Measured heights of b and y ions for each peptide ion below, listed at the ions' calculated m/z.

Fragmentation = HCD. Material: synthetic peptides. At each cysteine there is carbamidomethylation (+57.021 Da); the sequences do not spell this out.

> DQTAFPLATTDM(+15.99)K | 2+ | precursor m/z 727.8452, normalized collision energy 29
147.1128 2 y1
244.0928 43 b2
294.1482 9 y2
345.1405 19 b3
409.1751 4 y3
416.1776 18 b4
446.7259 8 y8^2
510.2228 7 y4
520.2601 4 y9^2
563.2460 8 b5
606.3025 1 y11^2
611.2705 12 y5
660.2988 1 b6
682.3076 13 y6
773.3828 1 b7
795.3917 4 y7
844.4199 1 b8
892.4445 100 y8
1039.5128 34 y9
1110.5499 14 y10
1211.5977 14 y11

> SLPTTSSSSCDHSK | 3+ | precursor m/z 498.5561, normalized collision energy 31
147.1128 8 y1
201.1234 32 b2
234.1448 13 y2
323.6343 2 y5^2
367.1503 6 y6^2
371.2037 14 y3
410.6663 4 y7^2
454.1823 2 y8^2
486.2307 11 y4
497.6984 13 y9^2
548.2222 26 y10^2
598.7460 23 y11^2
646.2614 13 y5
647.2724 100 y12^2
733.2933 16 y6
820.3254 18 y7
907.3574 21 y8
994.3895 29 y9
1095.4371 29 y10
1196.4849 12 y11

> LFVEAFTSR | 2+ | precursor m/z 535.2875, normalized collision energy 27
175.1190 2 y1
261.1598 79 b2
355.6770 1 y6^2
360.2282 11 b3
363.1987 7 y3
405.2112 11 y7^2
478.7455 4 y8^2
489.2708 4 b4
510.2671 20 y4
560.3079 2 b5
581.3042 40 y5
707.3763 1 b6
710.3468 67 y6
809.4152 100 y7
956.4836 12 y8

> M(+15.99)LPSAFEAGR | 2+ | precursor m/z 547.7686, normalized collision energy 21
232.1404 1 y2
261.1267 46 b2
303.1775 1 y3
358.1795 1 b3
417.7089 41 y8^2
432.2201 2 y4
445.2115 1 b4
474.2509 1 y9^2
579.2885 4 y5
650.3256 2 y6
663.3171 1 b6
737.3577 3 y7
792.3597 1 b7
834.4105 100 y8
947.4945 1 y9

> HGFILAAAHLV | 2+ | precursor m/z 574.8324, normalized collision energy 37
118.0863 8 y1
195.0876 56 b2
231.1703 12 y2
320.1843 4 b6^2
342.1561 38 b3
355.7029 9 b7^2
368.2292 24 y3
439.2664 7 y4
455.2401 18 b4
459.7509 28 b9^2
510.3035 4 y5
516.2929 4 b10^2
568.3242 14 b5
581.3406 6 y6
639.3613 25 b6
694.4246 6 y7
710.3984 37 b7
781.4355 100 b8
807.5087 4 y8
918.4944 4 b9
1011.5986 4 y10

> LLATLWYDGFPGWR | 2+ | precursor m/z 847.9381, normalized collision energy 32
175.1190 93 y1
227.1754 100 b2
298.2125 29 b3
399.2602 13 b4
515.2725 45 y4
662.3409 17 y5
719.3624 49 y6
834.3893 38 y7
997.4526 50 y8
1183.5320 61 y9
1468.7008 18 y12

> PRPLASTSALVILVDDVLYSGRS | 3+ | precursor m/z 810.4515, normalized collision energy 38
106.0499 3 y1
254.1611 18 b2
262.1510 7 y2
268.1712 15 b5^2
319.1725 33 y3
351.2139 4 b3
362.2110 5 b7^2
405.7271 23 b8^2
406.2045 42 y4
441.2456 48 b9^2
464.2980 4 b4
497.7876 73 b10^2
535.3351 10 b5
547.3218 36 b11^2
569.2678 61 y5
603.8639 14 b12^2
622.3671 6 b6
660.4059 4 b13^2
682.3519 58 y6
723.4148 6 b7
781.4203 69 y7
810.4468 25 b8
810.4538 25 y15^2
881.4839 100 b9
896.4472 52 y8
994.5680 84 b10
1011.4742 63 y9
1093.6365 71 b11
1110.5426 70 y10
1206.7205 19 b12
1223.6266 47 y11
1319.8046 5 b13
1336.7107 28 y12

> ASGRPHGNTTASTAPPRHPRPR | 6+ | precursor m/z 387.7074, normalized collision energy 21
159.0764 3 b2
263.1664 1 y4^2
303.6590 1 b6^2
327.1617 1 b10^3
331.6959 1 y5^2
332.1697 2 b7^2
338.2019 7 y8^3
361.8810 7 y9^3
372.1990 1 b4
389.1912 15 b8^2
395.5635 19 y10^3
424.5742 100 y11^3
437.2130 2 b14^3
439.7150 20 b9^2
448.2532 93 y12^3
458.2728 1 y7^2
481.9358 2 y13^3
490.2389 6 b10^2
506.7992 12 y8^2
525.7574 2 b11^2
542.3177 6 y9^2
592.8416 5 y10^2
606.3107 1 b6
636.3576 3 y11^2

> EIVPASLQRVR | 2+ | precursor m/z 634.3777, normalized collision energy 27
175.1190 22 y1
243.1339 50 b2
274.1874 4 y2
342.2024 12 b3
379.7352 2 y6^2
463.7802 100 y8^2
513.3143 30 y9^2
558.3470 2 y4
569.8564 35 y10^2
671.4311 3 y5
758.4631 3 y6
829.5002 2 y7
926.5530 56 y8
994.5680 4 b9
1025.6215 5 y9
1093.6365 13 b10

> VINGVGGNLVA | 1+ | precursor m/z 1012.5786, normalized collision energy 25
327.2027 5 b3
384.2242 15 b4
483.2926 18 b5
530.2933 12 y6
540.3140 10 b6
597.3355 10 b7
629.3617 4 y7
686.3832 9 y8
711.3784 32 b8
800.4261 20 y9
824.4625 100 b9
923.5309 57 b10

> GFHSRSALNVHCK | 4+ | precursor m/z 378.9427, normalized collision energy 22
147.1128 4 y1
205.0972 4 b2
222.6048 6 y3^2
272.1390 2 y4^2
293.1483 3 b5^2
307.1435 9 y2
342.1561 4 b3
357.1894 1 b10^3
362.1942 2 y9^3
372.1828 6 b7^2
385.7025 1 y6^2
391.2049 25 y10^3
402.8757 1 b11^3
428.7249 7 b8^2
436.8912 100 y11^3
444.2024 14 y3
464.7371 5 y8^2
485.7463 18 b9^2
485.9140 3 y12^3
535.2805 2 b10^2
543.2708 3 y4
586.3036 5 y10^2
657.3137 2 y5
856.4424 1 b8